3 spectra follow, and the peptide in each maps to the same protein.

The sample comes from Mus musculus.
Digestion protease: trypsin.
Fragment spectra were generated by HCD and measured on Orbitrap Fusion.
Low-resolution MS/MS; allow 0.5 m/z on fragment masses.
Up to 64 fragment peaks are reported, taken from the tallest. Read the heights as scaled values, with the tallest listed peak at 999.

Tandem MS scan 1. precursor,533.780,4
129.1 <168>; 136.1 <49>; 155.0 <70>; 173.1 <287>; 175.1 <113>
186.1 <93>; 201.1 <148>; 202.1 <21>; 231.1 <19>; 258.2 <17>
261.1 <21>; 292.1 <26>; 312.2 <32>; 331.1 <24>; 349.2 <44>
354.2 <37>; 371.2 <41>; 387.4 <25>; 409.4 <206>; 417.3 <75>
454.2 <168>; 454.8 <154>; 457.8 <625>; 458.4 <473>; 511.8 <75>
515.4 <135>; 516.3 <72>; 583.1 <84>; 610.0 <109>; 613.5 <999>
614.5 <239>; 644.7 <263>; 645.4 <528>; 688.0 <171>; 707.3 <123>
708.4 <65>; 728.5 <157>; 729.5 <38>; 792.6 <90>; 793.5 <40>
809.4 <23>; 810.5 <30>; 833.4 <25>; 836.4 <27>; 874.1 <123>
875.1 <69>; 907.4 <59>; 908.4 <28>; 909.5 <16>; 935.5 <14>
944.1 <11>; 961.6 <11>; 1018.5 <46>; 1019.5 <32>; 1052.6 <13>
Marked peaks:
mz,ion
136.1,Imm-Y
173.1,a2
175.1,y1
201.1,b2
258.2,b3
409.4,y10^3
417.3,y3
454.2,b8^2
457.8,y7^2
515.4,y8^2
583.1,y14^3
610.0,b11^2
613.5,y10^2
644.7,y16^3
645.4,y5
688.0,y17^3
728.5,y12^2
874.1,y14^2
907.4,b8
908.4,b8+i
Proposed peptide: AEGKYKDDPVDLRLDIER (prob. 99%)

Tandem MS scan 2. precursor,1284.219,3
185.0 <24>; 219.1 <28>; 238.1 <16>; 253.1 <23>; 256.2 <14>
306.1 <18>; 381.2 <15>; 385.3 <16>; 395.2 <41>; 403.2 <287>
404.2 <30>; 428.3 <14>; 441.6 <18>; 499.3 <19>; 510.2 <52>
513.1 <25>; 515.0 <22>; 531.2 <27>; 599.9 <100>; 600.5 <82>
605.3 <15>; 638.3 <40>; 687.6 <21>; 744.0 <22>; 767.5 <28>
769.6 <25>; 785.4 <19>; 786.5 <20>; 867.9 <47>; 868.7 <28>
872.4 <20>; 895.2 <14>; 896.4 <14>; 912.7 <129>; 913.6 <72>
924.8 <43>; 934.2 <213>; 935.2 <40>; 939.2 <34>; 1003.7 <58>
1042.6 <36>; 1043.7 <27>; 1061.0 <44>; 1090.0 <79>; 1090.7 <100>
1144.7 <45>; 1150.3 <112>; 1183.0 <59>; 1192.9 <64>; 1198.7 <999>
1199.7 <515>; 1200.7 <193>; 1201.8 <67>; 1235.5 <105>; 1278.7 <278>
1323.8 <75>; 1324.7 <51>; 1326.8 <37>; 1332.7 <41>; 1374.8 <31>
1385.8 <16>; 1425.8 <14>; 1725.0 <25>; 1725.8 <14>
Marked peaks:
mz,ion
219.1,y2
306.1,y3
395.2,b3
403.2,y4
404.2,y4+i
510.2,b4
513.1,y5-H2O
531.2,y5
638.3,b5
744.0,b13^2
785.4,b6
872.4,b7
939.2,y17^2
1003.7,y18^2
1061.0,y19^2
1150.3,b30^3
1183.0,y21^2
1198.7,y32^3
1235.5,b33^3
1323.8,y24-H2O^2
1332.7,y24^2
1374.8,b24^2
1725.0,b30^2
Proposed peptide: WAHDKFSGEEGEIEDDESGTENREEKDSLQPSAE (prob. 99%)

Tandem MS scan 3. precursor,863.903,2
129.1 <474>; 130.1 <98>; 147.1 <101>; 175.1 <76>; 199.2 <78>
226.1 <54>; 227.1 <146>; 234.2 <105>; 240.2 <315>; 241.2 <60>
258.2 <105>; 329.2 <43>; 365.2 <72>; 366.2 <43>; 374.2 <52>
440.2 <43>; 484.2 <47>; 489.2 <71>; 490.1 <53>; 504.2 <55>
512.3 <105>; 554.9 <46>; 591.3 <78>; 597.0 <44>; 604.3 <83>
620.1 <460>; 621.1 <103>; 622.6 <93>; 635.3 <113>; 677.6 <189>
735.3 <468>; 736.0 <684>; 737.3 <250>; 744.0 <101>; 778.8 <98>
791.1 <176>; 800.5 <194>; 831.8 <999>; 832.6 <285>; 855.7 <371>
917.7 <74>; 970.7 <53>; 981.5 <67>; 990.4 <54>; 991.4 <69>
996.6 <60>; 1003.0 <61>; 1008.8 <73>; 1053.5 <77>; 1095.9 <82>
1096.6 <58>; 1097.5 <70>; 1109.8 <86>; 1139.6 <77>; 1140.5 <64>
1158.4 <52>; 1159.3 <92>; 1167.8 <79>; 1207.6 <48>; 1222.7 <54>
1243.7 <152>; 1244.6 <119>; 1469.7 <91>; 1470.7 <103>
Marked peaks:
mz,ion
129.1,y1-H2O
147.1,y1
234.2,y2
240.2,b2-H2O
258.2,b2
365.2,y3
484.2,b4
512.3,y4
622.6,y10^2
735.3,y12^2
737.3,y6
791.1,b13^2 or y13-H2O^2
981.5,y8
990.4,b8
1096.6,y9
1243.7,y10
1244.6,y10+i
1469.7,y12
1470.7,y12+i
Proposed peptide: KEPEFDDEPKFMSK (prob. 99%)

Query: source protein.
Thyroid hormone receptor-associated protein 3 (Thrap3, Q569Z6).

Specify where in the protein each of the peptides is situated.
KEPEFDDEPKFMSK (439-452), AEGKYKDDPVDLRLDIER (703-720), WAHDKFSGEEGEIEDDESGTENREEKDSLQPSAE (918-951).

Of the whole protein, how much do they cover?
66 of 951 residues covered (7%).